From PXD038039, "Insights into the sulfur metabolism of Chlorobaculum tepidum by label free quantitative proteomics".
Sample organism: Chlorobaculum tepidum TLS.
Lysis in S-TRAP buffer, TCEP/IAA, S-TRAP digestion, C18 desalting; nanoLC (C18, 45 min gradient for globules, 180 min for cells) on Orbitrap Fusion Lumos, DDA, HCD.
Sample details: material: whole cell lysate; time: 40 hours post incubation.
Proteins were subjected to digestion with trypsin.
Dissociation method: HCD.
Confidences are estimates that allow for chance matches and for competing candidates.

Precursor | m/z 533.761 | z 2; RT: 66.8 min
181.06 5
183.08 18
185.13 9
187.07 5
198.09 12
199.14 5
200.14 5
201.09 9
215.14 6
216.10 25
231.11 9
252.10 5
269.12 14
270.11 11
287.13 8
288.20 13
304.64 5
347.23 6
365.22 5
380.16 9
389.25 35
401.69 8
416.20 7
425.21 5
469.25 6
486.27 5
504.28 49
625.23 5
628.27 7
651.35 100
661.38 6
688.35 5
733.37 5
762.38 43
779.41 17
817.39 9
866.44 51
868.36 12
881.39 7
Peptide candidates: {"EASQFDTLR": 0.99}
Mods: none
Cleavages seen: 6 of 8
Precursor neutral mass: 1065.507 Da
Residues whose order the peaks leave open: E1-A2, L8-R9
Explained peaks: 183.08 = b2-18 | 198.09 = internal SQ-18 | 201.09 = b2 | 215.14 = internal TL | 216.10 = internal SQ | 269.12 = internal ASQ-18 | 270.11 = b3-18 | 287.13 = internal ASQ | 288.20 = y2 | 389.25 = y3 | 425.21 = y7-17^2 | 486.27 = y4-18 | 504.28 = y4 | 651.35 = y5 | 762.38 = y6-17 | 779.41 = y6 | 866.44 = y7